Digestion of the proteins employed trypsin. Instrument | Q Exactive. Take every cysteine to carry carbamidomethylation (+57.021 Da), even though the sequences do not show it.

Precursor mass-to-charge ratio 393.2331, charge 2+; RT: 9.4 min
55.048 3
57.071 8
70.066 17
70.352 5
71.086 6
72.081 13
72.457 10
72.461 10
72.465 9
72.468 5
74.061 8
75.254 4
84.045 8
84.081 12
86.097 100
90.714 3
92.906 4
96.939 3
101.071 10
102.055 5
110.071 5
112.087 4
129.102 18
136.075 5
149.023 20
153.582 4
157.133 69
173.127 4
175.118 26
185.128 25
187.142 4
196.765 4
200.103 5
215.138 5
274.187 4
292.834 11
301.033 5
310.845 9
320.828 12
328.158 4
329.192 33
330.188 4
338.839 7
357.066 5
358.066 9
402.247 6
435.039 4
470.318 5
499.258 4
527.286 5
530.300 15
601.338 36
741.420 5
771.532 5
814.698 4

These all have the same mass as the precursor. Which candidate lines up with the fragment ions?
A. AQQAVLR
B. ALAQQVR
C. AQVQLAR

The peptide is ALAQQVR (B). Count the b and y ions that match: 3 for A, 6 for B and 2 for C.

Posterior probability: 0.98
Fragment ions:
imm(V)	72.081
imm(Q-NH3)	84.045
imm(L/I)	86.097
imm(Q)	101.071
imm(R-NH3)	112.087
a2	157.133
y1	175.118
b2	185.128
internal AQ	200.103
y2	274.187
internal AQQ	328.158
y3	402.247
y4	530.300
y5	601.338